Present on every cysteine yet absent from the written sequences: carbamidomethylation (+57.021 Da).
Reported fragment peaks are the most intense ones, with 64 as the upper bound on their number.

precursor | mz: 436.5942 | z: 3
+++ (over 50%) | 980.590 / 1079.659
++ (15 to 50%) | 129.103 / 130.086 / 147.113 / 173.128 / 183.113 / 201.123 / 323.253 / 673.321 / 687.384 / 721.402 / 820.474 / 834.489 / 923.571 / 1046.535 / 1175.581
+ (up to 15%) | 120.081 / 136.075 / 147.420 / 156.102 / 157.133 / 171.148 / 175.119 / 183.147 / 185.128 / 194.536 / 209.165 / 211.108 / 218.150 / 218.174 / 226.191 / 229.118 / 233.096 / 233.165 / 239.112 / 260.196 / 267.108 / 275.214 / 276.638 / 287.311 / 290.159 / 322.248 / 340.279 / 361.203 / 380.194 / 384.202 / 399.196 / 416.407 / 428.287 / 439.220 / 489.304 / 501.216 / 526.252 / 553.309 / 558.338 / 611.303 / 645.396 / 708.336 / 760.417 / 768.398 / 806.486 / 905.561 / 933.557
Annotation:
y9: 980.590
y10: 1079.659
a2: 201.123
y1: 147.113
y8: 923.571
y1-H2O: 129.103
y1-NH3: 130.086
y2: 260.196
y8-H2O: 905.561
y4: 428.287
b2: 229.118
b2-H2O: 211.108
Interpretation: EVVGPIREPAIK
How sure: secure
Molecular formula: C59H102N16O17; Theoretical neutral mass: 1306.7609 Da; Mass error: -0.1 ppm; Matched intensity: 40%; Cleavages seen: 6 of 11; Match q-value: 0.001; Measured neutral mass: 1306.761 Da

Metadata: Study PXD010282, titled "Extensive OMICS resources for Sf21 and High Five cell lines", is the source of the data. Organisms in this study: Spodoptera frugiperda and Trichoplusia ni. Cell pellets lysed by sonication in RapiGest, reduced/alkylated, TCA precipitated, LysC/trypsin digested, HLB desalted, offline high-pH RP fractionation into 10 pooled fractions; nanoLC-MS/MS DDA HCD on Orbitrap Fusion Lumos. Experimental condition: strain: High Five; material: cells; extract: tryptic peptides, high pH reversed-phase prefractionated; method: MaxQuant Andromeda peak list, HCD FTMS. The peptides come from proteins digested with trypsin. Charge deconvolution was applied to those fragments whose charge was readable.